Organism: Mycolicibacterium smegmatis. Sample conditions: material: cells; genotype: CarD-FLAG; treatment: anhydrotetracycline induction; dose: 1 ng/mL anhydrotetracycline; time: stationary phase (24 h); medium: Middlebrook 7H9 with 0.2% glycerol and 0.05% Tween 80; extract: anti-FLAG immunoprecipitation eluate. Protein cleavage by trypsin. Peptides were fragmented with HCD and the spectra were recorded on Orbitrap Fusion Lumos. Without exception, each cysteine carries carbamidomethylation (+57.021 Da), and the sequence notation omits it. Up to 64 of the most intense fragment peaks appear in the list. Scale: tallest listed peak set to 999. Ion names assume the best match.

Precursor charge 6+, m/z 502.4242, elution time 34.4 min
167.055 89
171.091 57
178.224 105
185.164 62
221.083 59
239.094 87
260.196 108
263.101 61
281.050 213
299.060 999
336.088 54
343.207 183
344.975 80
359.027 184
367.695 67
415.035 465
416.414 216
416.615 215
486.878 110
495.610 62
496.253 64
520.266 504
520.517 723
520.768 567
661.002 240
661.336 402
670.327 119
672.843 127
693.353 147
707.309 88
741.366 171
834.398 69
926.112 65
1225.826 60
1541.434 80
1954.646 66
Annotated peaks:
* 343.207 = y3 +PAR
* 672.843 = y12²⁺
* 741.366 = y13²⁺ +H
* 661.002 = y18³⁺
* 693.353 = y19³⁺ +P
* 670.327 = b6
* 661.336 = y18³⁺ 13C
Match: AGWQNIYVPSAEVLHYKGHSTGRDPAR, probability 0.60
Precursor neutral mass: 3008.502 Da